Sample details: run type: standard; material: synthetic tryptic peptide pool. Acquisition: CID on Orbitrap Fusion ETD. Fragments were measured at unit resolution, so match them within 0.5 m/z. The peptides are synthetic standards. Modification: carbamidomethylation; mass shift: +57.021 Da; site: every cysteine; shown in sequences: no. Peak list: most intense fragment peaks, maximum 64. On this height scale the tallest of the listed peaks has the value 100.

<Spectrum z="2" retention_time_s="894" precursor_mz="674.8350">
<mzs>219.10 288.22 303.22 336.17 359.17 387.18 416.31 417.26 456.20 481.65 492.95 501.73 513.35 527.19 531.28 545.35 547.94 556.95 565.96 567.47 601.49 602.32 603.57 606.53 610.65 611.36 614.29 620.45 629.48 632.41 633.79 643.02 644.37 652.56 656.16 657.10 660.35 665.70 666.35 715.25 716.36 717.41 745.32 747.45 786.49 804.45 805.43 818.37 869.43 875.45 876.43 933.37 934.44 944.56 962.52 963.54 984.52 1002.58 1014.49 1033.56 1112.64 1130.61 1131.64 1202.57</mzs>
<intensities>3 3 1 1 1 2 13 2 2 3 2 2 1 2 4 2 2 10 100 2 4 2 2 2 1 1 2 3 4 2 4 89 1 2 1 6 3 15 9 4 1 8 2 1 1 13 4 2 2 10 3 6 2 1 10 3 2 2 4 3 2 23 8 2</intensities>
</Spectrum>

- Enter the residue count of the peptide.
  13 residues in total.

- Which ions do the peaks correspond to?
  303.22 y2, 416.31 y3, 531.28 y4, 660.35 y5, 717.41 y6, 804.45 y7, 875.45 y8, 962.52 y9, 1033.56 y10, 1130.61 y11, 565.96 y11^2+, 601.49 y12^2+, 219.10 b2, 545.35 b6, 632.41 b7, 818.37 b9, 933.37 b10, 1202.57 b12, 556.95 y11-H2O^2+, 288.22 a3, 665.70 p-H2O^2+, 417.26 y3 iso1, 805.43 y7 iso1, 876.43 y8 iso1, 934.44 b10 iso1, 963.54 y9 iso1, 1131.64 y11 iso1

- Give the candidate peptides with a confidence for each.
  1) M(ox)APASASGEDLRK (prob. 99%)

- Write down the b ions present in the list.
  b2, b6, b7, b9, b10 and b12.